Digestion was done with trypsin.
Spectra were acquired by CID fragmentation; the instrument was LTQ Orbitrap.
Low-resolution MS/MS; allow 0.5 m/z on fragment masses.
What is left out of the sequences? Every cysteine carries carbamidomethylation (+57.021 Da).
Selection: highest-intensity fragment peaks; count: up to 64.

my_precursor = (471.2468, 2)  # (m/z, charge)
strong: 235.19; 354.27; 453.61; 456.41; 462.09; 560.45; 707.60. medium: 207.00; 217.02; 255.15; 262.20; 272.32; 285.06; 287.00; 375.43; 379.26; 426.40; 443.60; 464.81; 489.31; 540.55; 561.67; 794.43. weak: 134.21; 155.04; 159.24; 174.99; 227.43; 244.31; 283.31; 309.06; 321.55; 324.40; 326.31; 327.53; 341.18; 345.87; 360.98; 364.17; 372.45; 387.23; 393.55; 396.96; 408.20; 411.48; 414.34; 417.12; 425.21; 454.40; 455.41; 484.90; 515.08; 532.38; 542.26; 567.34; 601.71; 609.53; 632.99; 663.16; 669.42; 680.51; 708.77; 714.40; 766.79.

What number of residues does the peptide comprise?
Residue count: 8.

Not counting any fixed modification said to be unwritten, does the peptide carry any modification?
Nope.

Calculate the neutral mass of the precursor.
From (m/z − 1.00728) × 2 we get 940.479 Da.

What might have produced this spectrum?
FSFANLSR, confident

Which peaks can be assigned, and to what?
217.02 = b2-H2O | 235.19 = b2 | 244.31 = y2-H2O | 262.20 = y2 | 354.27 = a3 | 364.17 = b3-H2O | 375.43 = y3 | 462.09 = precursor-H2O^2 | 489.31 = y4 | 560.45 = y5 | 567.34 = b5 | 680.51 = b6 | 707.60 = y6 | 708.77 = y6 iso1 | 794.43 = y7

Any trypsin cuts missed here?
None present.

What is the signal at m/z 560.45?
The identity of the m/z 560.45 peak is y5: the last 5 residues (ANLSR), charge 1+.

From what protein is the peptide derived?
Pentapeptide repeat-containing protein (E0H31_24230, A0A8G2MQX6, Rhizobium leguminosarum), residues 158 to 165; number of other genes with the same peptide: 1.